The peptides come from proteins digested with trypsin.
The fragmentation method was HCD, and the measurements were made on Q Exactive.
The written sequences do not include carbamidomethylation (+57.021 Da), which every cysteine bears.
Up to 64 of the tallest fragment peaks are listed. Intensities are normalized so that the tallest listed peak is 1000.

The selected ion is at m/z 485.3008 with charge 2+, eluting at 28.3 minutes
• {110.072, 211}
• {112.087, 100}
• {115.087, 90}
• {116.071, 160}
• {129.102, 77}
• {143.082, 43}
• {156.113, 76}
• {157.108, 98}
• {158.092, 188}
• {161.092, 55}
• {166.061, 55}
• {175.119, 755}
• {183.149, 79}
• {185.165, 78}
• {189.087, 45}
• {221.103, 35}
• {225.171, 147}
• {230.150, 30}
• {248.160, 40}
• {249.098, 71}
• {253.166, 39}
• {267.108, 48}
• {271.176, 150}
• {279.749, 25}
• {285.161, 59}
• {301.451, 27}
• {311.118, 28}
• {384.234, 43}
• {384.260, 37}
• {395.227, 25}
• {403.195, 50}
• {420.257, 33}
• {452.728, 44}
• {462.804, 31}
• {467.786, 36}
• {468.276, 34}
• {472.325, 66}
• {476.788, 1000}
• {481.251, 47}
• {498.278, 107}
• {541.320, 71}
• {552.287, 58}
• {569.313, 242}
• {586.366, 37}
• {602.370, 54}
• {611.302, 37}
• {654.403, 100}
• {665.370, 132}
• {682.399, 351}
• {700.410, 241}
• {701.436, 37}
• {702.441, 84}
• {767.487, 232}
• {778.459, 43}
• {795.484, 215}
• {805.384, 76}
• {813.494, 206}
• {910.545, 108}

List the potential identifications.
#1 RINNALLR - 0.99

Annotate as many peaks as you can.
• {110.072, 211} [n/a]
• {112.087, 100} [imm(R-17)]
• {115.087, 90} [n/a]
• {116.071, 160} [n/a]
• {129.102, 77} [n/a]
• {143.082, 43} [n/a]
• {156.113, 76} [n/a]
• {157.108, 98} [y1-18]
• {158.092, 188} [y1-17]
• {161.092, 55} [n/a]
• {166.061, 55} [n/a]
• {175.119, 755} [y1]
• {183.149, 79} [n/a]
• {185.165, 78} [n/a]
• {189.087, 45} [n/a]
• {221.103, 35} [n/a]
• {225.171, 147} [n/a]
• {230.150, 30} [n/a]
• {248.160, 40} [n/a]
• {249.098, 71} [n/a]
• {253.166, 39} [b2-17]
• {267.108, 48} [n/a]
• {271.176, 150} [y2-17]
• {279.749, 25} [n/a]
• {285.161, 59} [b5^2]
• {301.451, 27} [n/a]
• {311.118, 28} [n/a]
• {384.234, 43} [b3]
• {384.260, 37} [y3-17]
• {395.227, 25} [n/a]
• {403.195, 50} [n/a]
• {420.257, 33} [n/a]
• {452.728, 44} [n/a]
• {462.804, 31} [n/a]
• {467.786, 36} [n/a]
• {468.276, 34} [n/a]
• {472.325, 66} [y4]
• {476.788, 1000} [prec-17^2]
• {481.251, 47} [b4-17]
• {498.278, 107} [b4]
• {541.320, 71} [a5]
• {552.287, 58} [b5-17]
• {569.313, 242} [b5]
• {586.366, 37} [y5]
• {602.370, 54} [n/a]
• {611.302, 37} [n/a]
• {654.403, 100} [a6]
• {665.370, 132} [b6-17]
• {682.399, 351} [b6]
• {700.410, 241} [y6]
• {701.436, 37} [n/a]
• {702.441, 84} [n/a]
• {767.487, 232} [a7]
• {778.459, 43} [b7-17]
• {795.484, 215} [b7]
• {805.384, 76} [n/a]
• {813.494, 206} [y7]
• {910.545, 108} [n/a]